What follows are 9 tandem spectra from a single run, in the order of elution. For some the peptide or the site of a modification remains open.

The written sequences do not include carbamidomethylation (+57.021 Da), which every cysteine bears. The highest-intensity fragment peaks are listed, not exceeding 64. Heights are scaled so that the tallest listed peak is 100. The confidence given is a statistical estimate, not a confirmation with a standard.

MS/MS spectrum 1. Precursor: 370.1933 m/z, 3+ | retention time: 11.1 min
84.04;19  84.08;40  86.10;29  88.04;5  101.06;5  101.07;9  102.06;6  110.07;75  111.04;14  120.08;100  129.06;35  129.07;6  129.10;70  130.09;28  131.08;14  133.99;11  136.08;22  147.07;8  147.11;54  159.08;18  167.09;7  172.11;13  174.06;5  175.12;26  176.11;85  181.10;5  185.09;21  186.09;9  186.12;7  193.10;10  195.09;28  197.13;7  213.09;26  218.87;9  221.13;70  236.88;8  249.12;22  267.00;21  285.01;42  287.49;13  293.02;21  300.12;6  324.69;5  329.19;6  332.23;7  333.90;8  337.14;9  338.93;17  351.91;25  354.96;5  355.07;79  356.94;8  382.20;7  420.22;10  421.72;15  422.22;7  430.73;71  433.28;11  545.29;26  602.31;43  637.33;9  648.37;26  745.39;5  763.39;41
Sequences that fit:
1. FTPDSQTGKK [99%]
Modified residues: none; Molecular formula: C48H77N13O17; Calculated monoisotopic mass: 1107.5560 Da; Bonds covered: 6 of 9; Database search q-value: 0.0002
Peak identities: y1+ = 147.11, y3+ = 332.23, y4+ = 433.28, y6+ = 648.37, y6++ = 324.69, y7+ = 763.39, y7++ = 382.20, y8++ = 430.73, y8+++ = 287.49, b2+ = 249.12, y1-H2O+ = 129.10, y1-NH3+ = 130.09, y7-H2O+ = 745.39, y8-H2O++ = 421.72, y8-NH3++ = 422.22, a2+ = 221.13, int PDS = 300.12, imm Q-NH3 = 84.04, imm K-NH3 = 84.08, imm D = 88.04, imm Q = 101.07, imm F = 120.08

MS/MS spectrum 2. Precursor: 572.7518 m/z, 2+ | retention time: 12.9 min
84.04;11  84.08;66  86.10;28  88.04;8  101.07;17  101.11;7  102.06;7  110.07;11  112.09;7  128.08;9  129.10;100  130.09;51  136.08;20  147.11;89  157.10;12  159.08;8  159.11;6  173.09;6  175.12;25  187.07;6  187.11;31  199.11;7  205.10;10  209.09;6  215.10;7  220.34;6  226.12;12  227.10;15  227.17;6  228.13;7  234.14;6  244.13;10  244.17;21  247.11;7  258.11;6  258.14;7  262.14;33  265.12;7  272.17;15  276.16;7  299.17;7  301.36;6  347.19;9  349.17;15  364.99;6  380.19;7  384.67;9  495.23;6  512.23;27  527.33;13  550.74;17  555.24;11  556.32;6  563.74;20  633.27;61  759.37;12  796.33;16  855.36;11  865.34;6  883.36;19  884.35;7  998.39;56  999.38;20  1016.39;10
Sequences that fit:
1. TMREDYSDK [99%]
Modified residues: none; Molecular formula: C46H73N13O19S; Calculated monoisotopic mass: 1143.4866 Da; Bonds covered: 4 of 8; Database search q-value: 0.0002
Peak identities: y1+ = 147.11, y2+ = 262.14, y3+ = 349.17, y4+ = 512.23, b5+ = 633.27, b6+ = 796.33, b7+ = 883.36, b8+ = 998.39, y1-H2O+ = 129.10, y1-NH3+ = 130.09, y2-H2O+ = 244.13, a2+ = 205.10, a7+ = 855.36, p-H2O++ = 563.74, imm E-H2O = 84.04, imm K-NH3 = 84.08, imm D = 88.04, imm K = 101.11, imm E = 102.06, imm R-NH3 = 112.09, imm Y = 136.08

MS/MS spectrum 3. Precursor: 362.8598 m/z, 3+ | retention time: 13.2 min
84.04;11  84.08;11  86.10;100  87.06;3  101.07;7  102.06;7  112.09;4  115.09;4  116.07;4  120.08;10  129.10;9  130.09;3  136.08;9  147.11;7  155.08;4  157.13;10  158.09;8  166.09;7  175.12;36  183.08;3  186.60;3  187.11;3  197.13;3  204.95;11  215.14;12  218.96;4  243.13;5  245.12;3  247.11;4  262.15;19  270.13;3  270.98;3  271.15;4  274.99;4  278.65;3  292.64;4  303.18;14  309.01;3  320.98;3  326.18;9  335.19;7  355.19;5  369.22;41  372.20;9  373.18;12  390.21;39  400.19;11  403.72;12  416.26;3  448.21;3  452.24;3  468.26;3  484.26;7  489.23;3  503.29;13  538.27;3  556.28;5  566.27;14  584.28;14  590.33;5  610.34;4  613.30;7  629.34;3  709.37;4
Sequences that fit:
1. SYSFVLTNR [70%]
2. anything else [30%]
Peak identities: y1+ = 175.12, y3+ = 390.21, y4+ = 503.29, b5+ = 584.28, y1-NH3+ = 158.09, y2-H2O+ = 271.15, y3-H2O+ = 372.20, y3-NH3+ = 373.18, y3-H2O++ = 186.60, b5-H2O+ = 566.27, int LT-H2O = 197.13, int LT = 215.14, imm L/I = 86.10, imm N = 87.06, imm R-NH3 = 112.09, imm F = 120.08, imm Y = 136.08

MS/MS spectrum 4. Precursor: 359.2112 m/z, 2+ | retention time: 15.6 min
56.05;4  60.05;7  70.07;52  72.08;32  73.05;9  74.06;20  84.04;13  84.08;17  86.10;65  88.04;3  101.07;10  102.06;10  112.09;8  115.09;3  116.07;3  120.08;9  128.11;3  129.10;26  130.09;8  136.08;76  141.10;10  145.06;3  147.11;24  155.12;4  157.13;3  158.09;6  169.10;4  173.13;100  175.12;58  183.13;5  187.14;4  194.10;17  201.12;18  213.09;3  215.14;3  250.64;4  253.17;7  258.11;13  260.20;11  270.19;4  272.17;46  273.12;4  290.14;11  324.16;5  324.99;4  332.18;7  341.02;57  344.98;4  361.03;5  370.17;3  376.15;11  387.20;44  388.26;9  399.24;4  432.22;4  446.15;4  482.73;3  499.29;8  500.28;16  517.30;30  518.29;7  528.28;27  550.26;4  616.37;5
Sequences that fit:
1. TVEGALK [99%]
Modified residues: none; Molecular formula: C31H56N8O11; Calculated monoisotopic mass: 716.4069 Da; Bonds covered: 5 of 6; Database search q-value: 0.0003
Peak identities: y1+ = 147.11, y2+ = 260.20, y4+ = 388.26, y5+ = 517.30, y6+ = 616.37, b2+ = 201.12, y1-H2O+ = 129.10, y1-NH3+ = 130.09, y5-H2O+ = 499.29, a1+ = 74.06, a2+ = 173.13, int EGA = 258.11, imm V = 72.08, imm E-H2O = 84.04, imm K-NH3 = 84.08, imm L/I = 86.10, imm E = 102.06

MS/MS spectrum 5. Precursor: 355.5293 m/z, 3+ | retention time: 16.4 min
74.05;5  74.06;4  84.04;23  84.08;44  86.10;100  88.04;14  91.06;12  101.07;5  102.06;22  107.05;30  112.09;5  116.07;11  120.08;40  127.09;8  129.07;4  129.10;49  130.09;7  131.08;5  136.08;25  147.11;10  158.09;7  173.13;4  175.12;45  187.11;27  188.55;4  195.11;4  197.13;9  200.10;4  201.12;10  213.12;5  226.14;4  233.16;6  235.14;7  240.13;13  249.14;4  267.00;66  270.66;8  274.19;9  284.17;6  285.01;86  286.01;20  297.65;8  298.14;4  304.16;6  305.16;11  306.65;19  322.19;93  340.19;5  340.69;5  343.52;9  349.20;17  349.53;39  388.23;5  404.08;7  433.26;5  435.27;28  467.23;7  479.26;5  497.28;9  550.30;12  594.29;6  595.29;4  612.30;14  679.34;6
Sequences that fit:
1. EKKEDIFR [99%]
Modified residues: none; Molecular formula: C47H77N13O15; Calculated monoisotopic mass: 1063.5662 Da; Bonds covered: 5 of 7; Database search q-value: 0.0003
Peak identities: y1+ = 175.12, y2+ = 322.19, y3+ = 435.27, y4+ = 550.30, y5+ = 679.34, y1-NH3+ = 158.09, y2-NH3+ = 305.16, b2-H2O+ = 240.13, b4-H2O+ = 497.28, b4-H2O++ = 249.14, b5-H2O+ = 612.30, b5-H2O++ = 306.65, a1+ = 102.06, p-H2O+++ = 349.53, imm E-H2O = 84.04, imm K-NH3 = 84.08, imm L/I = 86.10, imm D = 88.04, imm R-NH3 = 112.09, imm F = 120.08

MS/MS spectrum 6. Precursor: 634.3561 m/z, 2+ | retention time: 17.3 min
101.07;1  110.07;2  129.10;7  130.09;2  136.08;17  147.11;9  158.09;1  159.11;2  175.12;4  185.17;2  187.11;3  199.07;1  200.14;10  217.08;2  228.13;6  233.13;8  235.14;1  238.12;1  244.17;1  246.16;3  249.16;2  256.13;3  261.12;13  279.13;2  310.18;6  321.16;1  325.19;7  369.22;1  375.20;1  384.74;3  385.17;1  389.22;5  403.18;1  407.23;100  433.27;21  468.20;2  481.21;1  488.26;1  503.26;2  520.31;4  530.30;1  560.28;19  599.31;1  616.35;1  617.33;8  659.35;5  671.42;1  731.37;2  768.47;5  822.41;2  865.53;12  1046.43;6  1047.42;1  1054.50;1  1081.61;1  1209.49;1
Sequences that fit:
1. VSSEPPASIRPK [99%]
Modified residues: none; Molecular formula: C55H94N16O18; Calculated monoisotopic mass: 1266.6932 Da; Bonds covered: 6 of 11; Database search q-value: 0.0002
Peak identities: y1+ = 147.11, y2+ = 244.17, y6+ = 671.42, y7+ = 768.47, y7++ = 384.74, y8+ = 865.53, y8++ = 433.27, y10+ = 1081.61, b2+ = 187.11, b4+ = 403.18, y1-H2O+ = 129.10, y1-NH3+ = 130.09, b3-H2O+ = 256.13, b4-H2O+ = 385.17, a2+ = 159.11

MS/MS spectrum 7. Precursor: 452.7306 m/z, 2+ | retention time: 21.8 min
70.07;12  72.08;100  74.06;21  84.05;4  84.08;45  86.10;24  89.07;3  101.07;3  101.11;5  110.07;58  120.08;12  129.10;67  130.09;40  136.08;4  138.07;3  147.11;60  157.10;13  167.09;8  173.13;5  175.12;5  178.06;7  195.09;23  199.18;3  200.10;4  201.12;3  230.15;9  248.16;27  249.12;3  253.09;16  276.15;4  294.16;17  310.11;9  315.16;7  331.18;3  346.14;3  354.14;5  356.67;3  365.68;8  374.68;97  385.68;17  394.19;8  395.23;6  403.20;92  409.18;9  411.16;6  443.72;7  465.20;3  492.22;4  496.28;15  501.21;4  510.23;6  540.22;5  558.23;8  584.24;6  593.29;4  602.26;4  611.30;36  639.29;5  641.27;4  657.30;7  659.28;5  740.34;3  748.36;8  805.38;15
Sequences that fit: no reliable match

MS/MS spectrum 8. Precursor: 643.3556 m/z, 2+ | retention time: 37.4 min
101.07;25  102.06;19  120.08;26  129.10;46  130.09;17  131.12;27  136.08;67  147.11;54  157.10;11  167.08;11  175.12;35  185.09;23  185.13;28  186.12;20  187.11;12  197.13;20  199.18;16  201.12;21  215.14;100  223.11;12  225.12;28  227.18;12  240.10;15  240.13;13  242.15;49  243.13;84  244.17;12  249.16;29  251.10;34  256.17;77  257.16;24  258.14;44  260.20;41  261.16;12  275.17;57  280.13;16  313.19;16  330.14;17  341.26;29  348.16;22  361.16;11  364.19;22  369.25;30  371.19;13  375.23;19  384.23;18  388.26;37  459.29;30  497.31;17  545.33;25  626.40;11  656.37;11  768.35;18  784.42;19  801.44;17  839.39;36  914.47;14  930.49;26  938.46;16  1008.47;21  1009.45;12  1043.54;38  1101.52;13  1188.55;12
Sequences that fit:
1. ELLEQQGIDIK [98%]
Modified residues: none; Molecular formula: C56H96N14O20; Calculated monoisotopic mass: 1284.6925 Da; Bonds covered: 7 of 10; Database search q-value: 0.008
Peak identities: y1+ = 147.11, y2+ = 260.20, y3+ = 375.23, y5+ = 545.33, y7+ = 801.44, y8+ = 930.49, b2+ = 243.13, y1-H2O+ = 129.10, y1-NH3+ = 130.09, y6-NH3+ = 656.37, y7-NH3+ = 784.42, b2-H2O+ = 225.12, a1+ = 102.06, a2+ = 215.14, int LEQ = 371.19, imm Q = 101.07

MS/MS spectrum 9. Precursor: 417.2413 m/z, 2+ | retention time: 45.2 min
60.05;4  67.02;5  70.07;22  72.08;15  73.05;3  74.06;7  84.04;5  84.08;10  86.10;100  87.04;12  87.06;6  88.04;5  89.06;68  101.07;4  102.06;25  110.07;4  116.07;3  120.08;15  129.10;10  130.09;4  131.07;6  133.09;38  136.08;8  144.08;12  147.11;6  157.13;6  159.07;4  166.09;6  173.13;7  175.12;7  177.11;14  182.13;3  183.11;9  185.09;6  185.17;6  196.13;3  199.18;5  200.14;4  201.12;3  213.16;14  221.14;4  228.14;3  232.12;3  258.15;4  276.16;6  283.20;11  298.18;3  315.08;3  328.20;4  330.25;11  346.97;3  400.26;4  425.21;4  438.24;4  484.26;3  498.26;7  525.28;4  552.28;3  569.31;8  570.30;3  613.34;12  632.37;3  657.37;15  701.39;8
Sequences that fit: unknown

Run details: Material from Homo sapiens was analysed. Conditions of this sample: treatment: bait: biotinylated LINC00955 RNA probe. Proteolysis: trypsin. Run on Q Exactive HF, fragmented with HCD.